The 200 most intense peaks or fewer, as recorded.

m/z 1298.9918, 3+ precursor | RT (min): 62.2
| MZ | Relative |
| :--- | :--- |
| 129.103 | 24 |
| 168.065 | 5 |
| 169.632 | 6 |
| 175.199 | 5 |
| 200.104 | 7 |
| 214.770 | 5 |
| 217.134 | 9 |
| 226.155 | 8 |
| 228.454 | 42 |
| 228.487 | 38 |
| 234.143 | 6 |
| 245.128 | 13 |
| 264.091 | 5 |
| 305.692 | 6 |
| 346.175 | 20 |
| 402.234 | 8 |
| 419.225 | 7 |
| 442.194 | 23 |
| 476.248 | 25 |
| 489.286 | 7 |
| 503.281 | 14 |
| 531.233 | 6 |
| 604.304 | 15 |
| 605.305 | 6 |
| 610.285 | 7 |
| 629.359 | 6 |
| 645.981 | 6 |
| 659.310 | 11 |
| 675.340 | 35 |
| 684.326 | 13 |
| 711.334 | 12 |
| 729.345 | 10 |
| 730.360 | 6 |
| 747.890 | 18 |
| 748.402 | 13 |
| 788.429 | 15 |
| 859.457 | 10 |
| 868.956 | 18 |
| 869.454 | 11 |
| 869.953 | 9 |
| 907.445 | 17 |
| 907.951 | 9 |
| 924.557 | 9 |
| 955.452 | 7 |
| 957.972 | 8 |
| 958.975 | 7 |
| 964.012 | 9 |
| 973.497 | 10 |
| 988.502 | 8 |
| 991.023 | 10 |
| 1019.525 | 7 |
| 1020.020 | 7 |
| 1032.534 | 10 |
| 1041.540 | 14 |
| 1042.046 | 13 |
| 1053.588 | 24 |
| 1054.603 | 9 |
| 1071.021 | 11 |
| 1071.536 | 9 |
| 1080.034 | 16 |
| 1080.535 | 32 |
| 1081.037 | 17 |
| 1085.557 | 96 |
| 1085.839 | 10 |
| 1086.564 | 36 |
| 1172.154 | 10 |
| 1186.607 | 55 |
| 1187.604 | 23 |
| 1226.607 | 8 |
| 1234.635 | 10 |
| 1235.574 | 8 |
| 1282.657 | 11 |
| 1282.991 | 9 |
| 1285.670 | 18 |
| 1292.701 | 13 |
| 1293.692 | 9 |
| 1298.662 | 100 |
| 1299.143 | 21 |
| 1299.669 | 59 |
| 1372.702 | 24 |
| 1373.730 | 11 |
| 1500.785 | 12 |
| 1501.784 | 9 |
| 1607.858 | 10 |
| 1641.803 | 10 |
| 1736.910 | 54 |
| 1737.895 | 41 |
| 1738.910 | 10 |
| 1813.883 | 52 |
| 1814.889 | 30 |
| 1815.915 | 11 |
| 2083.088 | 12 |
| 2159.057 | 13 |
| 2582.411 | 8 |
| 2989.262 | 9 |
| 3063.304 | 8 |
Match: SSVKTPKPVEPAASDLEPFTPTDQSVTPEAIAQGGQSK
Chance of being right: 99%
Close rivals: nothing close
Modified residues: none
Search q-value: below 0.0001
From protein: Mediator of DNA damage checkpoint protein 1 (MDC1, Q14676)
Species: Homo sapiens
Measured neutral mass: 3893.954 Da
Order not shown by the fragments: S1-K4, P6-V9, P11-D15, P18-F19, P21-Q24, G35-Q36, S37-K38
What each peak is: 1085.557 -> y11+, 1186.607 -> y12+, 1736.910 -> b17+, 1813.883 -> y18+, 1086.564 -> y11+ 13C, 675.340 -> y7+, 1080.535 -> y21++ 13C, 1814.889 -> y18+ 13C, 476.248 -> y5+, 1053.588 -> b10+, 129.103 -> y1-H2O+, 1372.702 -> y14+, 1187.604 -> y12+ 13C, 442.194 -> int. PTDQ, 346.175 -> int. PFT, 868.956 -> b17++, 747.890 -> b15++, 1285.670 -> y13+, 907.445 -> y18++, 1081.037 -> y21++ 13C2, 1080.034 -> y21++, 788.429 -> y8+, 604.304 -> y6+, 1041.540 -> b20++, 503.281 -> b5+, 245.128 -> int. PF, 1042.046 -> b20++ 13C, 2159.057 -> y21+, 1071.021 -> y21-H2O++, 869.454 -> b17++ 13C, 1607.858 -> b16+, 991.023 -> b19++, 859.457 -> y9+, 1032.534 -> b20-H2O++, 907.951 -> y18++ 13C, 869.953 -> b17++ 13C2, 217.134 -> int. PF-CO, 924.557 -> b9+, 226.155 -> int. PK, 957.972 -> y19++, 988.502 -> y10+, 402.234 -> b4+, 419.225 -> y4+, 200.104 -> int. AQ, 605.305 -> y6+ 13C, 234.143 -> y2+

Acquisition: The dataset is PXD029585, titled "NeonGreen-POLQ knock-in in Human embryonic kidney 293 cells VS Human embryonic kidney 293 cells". The material is from Homo sapiens. Nuclear extracts (5 mg) immunoprecipitated with mNeonGreen-Trap magnetic agarose beads, on-bead trypsin/LysC digestion, C18 StageTip desalting; label-free nanoLC-MS/MS on Orbitrap Exploris 480. Conditions of this sample: strain: HEK-293T; material: nuclear extract; extract: mNeonGreen-Trap immunoprecipitation. Protease used: trypsin. Instrument: Orbitrap Exploris 480 (fragmentation by HCD).